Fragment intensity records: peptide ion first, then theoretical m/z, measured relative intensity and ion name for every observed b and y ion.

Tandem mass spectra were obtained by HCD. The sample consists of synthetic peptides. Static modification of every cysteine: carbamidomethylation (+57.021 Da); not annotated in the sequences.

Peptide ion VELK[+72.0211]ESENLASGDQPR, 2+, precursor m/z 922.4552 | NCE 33
175.1190;28% <y1>
229.1183;69% <b2>
272.1717;27% <y2>
342.2024;17% <b3>
400.2303;50% <y3>
572.2787;27% <y5>
659.3107;42% <y6>
730.3478;70% <y7>
843.4319;22% <y8>
957.4749;39% <y9>
1086.5175;35% <y10>
1173.5494;85% <y11>
1302.5920;100% <y12>
1502.7081;33% <y13>
1615.7922;16% <y14>

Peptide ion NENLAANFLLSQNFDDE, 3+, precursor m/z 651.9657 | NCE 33
148.0604;100% <y1>
244.0928;71% <b2>
263.0874;81% <y2>
358.1357;51% <b3>
471.2198;38% <b4>
525.1827;6% <y4>
542.2569;31% <b5>
613.2940;16% <b6>
639.2256;6% <y5>
727.3369;32% <b7>
874.4053;63% <b8>
987.4894;11% <b9>

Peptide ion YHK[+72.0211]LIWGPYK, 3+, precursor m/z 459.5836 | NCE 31
147.1128;44% <y1>
204.1181;23% <y3++>
232.6288;5% <y4++>
251.1264;2% <b3++>
301.1295;67% <b2>
307.6685;3% <b4++>
310.1761;20% <y2>
325.6685;2% <y5++>
382.2105;1% <y6++>
407.2289;29% <y3>
457.2502;6% <b6++>
464.2504;96% <y4>
485.7609;6% <b7++>
501.2456;100% <b3>
614.3297;77% <b4>
650.3297;89% <y5>
727.4138;21% <b5>
763.4138;5% <y6>
876.4978;1% <y7>
913.4930;2% <b6>
970.5145;1% <b7>

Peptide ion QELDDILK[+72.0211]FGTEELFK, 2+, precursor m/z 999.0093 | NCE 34
147.1128;43% <y1>
258.1085;68% <b2>
294.1812;43% <y2>
371.1925;22% <b3>
407.2653;15% <y3>
486.2195;15% <b4>
536.3079;23% <y4>
601.2464;13% <b5>
665.3505;24% <y5>
823.4196;60% <y7>
970.4880;100% <y8>
1170.6041;70% <y9>
1283.6882;59% <y10>
1396.7722;17% <y11>
1626.8262;16% <y13>

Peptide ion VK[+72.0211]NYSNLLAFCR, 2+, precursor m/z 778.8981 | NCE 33
175.1190;57% <y1>
300.1918;100% <b2>
414.2347;52% <b3>
553.2551;9% <y4>
577.2980;12% <b4>
891.4570;9% <b7>
980.4982;3% <y8>

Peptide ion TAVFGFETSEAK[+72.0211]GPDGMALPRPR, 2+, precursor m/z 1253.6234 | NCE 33
173.0921;12% <b2>
175.1190;15% <y1>
272.1605;12% <b3>
272.1717;7% <y2>
476.2504;4% <b5>
525.3256;10% <y4>
623.3188;5% <b6>
638.4097;4% <y5>
752.3614;4% <b7>
827.4225;6% <y15++>
853.4091;4% <b8>
877.9464;12% <y16++>
897.5087;100% <y8>
1044.5126;9% <y19++>
1118.0411;12% <b21++>
1118.0468;12% <y20++>
1166.6099;8% <y11>
1167.5809;5% <y21++>
1366.7260;6% <y12>

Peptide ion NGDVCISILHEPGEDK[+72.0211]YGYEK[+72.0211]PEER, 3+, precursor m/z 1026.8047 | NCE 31
172.0717;60% <b2>
175.1190;71% <y1>
265.6321;9% <y4++>
287.0986;100% <b3>
304.1616;31% <y2>
386.1670;27% <b4>
430.2114;9% <y6++>
433.2041;12% <y3>
511.7431;9% <y7++>
530.2569;96% <y4>
621.7855;10% <y9++>
659.2817;3% <b6>
668.3217;7% <b12++>
696.8325;11% <b13++>
721.8436;2% <y10++>
730.3730;36% <y5>
746.3138;13% <b7>
818.8672;1% <b15++>
859.4156;34% <y6>
872.3890;3% <y13++>
918.9253;16% <b16++>
920.9154;54% <y14++>
972.4819;37% <b9>
985.4367;5% <y15++>
1022.4789;28% <y7>
1053.9662;5% <y16++>
1079.5004;68% <y8>
1109.5408;9% <b10>
1167.0503;13% <y18++>
1210.5663;33% <y19++>
1242.5637;29% <y9>
1267.1083;15% <y20++>
1275.0786;12% <b21++>
1335.6361;5% <b12>
1347.1237;6% <y21++>
1840.8236;5% <y14>

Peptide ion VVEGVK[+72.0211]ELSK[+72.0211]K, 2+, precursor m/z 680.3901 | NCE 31
147.1128;27% <y1>
199.1441;100% <b2>
328.1867;9% <b3>
342.7000;1% <b6++>
347.2289;16% <y2>
385.2082;29% <b4>
434.2609;26% <y3>
438.7555;13% <y6++>
516.8004;5% <y8++>
547.3450;22% <y4>
581.3217;8% <y9++>
607.3373;1% <b10++>
676.3876;42% <y5>
876.5037;83% <y6>
926.5193;2% <b8>
975.5721;4% <y7>
1013.5513;3% <b9>
1032.5935;43% <y8>
1161.6361;50% <y9>
1260.7046;10% <y10>

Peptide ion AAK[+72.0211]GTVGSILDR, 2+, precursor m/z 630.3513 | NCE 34
143.0815;6% <b2>
175.1190;26% <y1>
290.1459;5% <y2>
329.1819;3% <b7++>
343.1976;31% <b3>
400.2191;3% <b4>
403.2299;9% <y3>
501.2667;2% <b5>
516.3140;3% <y4>
559.3142;3% <y10++>
603.3461;7% <y5>
660.3675;56% <y6>
759.4359;28% <y7>
860.4836;24% <y8>
917.5051;100% <y9>
1117.6212;12% <y10>

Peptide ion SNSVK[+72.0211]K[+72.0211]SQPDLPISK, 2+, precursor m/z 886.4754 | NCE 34
147.1128;8% <y1>
202.0822;20% <b2>
234.1448;29% <y2>
289.1143;20% <b3>
347.2289;5% <y3>
388.1827;6% <b4>
444.2816;100% <y4>
557.3657;23% <y5>
588.2988;6% <b5>
672.3926;5% <y6>
692.8878;4% <y11++>
769.4454;69% <y7>
788.4149;4% <b6>
897.5040;6% <y8>
984.5360;46% <y9>
1003.5055;3% <b8>
1184.6521;36% <y10>
1384.7682;21% <y11>
1483.8367;4% <y12>
1570.8687;3% <y13>

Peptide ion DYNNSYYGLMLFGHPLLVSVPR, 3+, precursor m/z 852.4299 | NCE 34
175.1190;36% <y1>
272.1717;17% <y2>
279.0975;17% <b2>
458.2722;13% <y4>
557.3406;16% <y5>
594.2155;6% <b5>
611.3588;12% <y11++>
733.4210;17% <y13++>
818.4738;20% <y15++>
880.5615;100% <y8>
900.0055;16% <y16++>
981.5371;15% <y17++>
1017.6204;15% <y9>
1074.6418;45% <y10>
1220.6277;9% <y21++>
1221.7102;44% <y11>
1334.7943;26% <y12>
1465.8348;17% <y13>
1635.9403;7% <y15>

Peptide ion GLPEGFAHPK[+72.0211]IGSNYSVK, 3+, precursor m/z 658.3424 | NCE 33
147.1128;30% <y1>
171.1128;13% <b2>
246.1812;14% <y2>
268.1656;2% <b3>
333.2133;11% <y3>
496.2766;5% <y4>
534.2902;1% <y9++>
582.8166;84% <y10++>
610.3195;2% <y5>
610.3271;2% <b11++>
651.3461;13% <y11++>
682.3539;2% <b13++>
686.8646;3% <y12++>
697.3515;5% <y6>
754.3730;37% <y7>
760.3988;6% <y13++>
788.9095;74% <y14++>
853.4308;66% <y15++>
867.4570;36% <y8>
901.9572;49% <y16++>
1067.5731;15% <y9>
1106.5629;2% <b10>
1164.6259;100% <y10>
1219.6470;2% <b11>
1301.6848;8% <y11>
1372.7219;3% <y12>